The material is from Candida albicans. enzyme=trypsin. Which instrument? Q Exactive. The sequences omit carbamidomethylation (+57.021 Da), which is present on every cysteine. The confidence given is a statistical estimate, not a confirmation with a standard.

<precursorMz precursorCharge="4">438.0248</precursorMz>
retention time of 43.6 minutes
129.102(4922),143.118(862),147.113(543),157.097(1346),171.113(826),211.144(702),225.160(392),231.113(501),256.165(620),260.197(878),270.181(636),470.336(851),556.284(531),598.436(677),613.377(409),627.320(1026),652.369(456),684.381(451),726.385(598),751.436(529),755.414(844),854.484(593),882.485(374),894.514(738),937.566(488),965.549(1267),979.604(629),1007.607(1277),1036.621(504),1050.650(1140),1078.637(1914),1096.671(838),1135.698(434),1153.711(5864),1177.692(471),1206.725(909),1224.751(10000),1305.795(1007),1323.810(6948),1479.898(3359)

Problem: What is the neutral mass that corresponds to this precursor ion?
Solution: From (m/z − 1.00728) × 4 we get 1748.070 Da.

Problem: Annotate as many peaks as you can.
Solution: 147.113 is y1; 260.197 is y2; 470.336 is y4; 598.436 is y5; 1096.671 is y10; 1153.711 is y11; 1224.751 is y12; 1323.810 is y13; 1479.898 is y15; 157.097 is b2; 270.181 is b3; 1036.621 is b12; 1135.698 is y11-H2O; 1206.725 is y12-H2O; 1305.795 is y13-H2O; 129.102 is a2; 143.118 is internal IG-CO; 171.113 is internal IG; 211.144 is internal PL; 256.165 is internal GVV

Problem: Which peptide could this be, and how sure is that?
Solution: GVIGVVAGGGRIDKPLLK (99%)

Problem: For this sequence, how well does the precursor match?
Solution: The calculated m/z is 438.0241, so the error is +1.6 ppm.